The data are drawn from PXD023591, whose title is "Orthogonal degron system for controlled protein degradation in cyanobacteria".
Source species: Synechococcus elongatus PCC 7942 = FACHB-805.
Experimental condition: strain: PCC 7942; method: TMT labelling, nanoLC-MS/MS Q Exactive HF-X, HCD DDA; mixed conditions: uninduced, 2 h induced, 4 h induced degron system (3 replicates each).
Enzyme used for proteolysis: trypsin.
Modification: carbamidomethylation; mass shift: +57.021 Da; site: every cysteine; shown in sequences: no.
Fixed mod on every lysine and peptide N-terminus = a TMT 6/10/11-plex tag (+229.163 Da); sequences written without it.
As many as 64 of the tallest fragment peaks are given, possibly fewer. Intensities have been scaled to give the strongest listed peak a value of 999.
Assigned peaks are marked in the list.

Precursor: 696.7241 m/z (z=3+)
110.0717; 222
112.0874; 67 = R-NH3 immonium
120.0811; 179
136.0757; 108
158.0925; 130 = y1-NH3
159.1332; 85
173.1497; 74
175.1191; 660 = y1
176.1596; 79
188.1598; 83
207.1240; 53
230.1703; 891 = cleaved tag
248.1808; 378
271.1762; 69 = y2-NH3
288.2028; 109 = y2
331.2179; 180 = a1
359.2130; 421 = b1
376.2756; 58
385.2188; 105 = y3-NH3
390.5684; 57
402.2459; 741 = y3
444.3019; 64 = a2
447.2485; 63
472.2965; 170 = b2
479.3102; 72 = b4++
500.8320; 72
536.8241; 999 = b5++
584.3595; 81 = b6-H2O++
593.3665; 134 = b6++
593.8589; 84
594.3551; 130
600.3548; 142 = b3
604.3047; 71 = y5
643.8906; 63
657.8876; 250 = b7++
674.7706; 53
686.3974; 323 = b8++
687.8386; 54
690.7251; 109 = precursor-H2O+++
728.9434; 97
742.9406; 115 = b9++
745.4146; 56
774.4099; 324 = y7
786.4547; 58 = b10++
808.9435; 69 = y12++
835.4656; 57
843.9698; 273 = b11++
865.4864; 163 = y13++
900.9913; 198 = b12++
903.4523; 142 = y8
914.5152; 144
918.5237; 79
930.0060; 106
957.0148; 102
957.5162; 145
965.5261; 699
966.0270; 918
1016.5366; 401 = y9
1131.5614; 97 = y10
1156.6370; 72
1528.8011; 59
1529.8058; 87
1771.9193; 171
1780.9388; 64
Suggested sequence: EIQKDIEGLSDNLR
Confidence: 99%
Precursor error: -5.9 ppm | Matched intensity: 62% | Cleavages seen: 13 of 13 | Order not shown by the fragments: none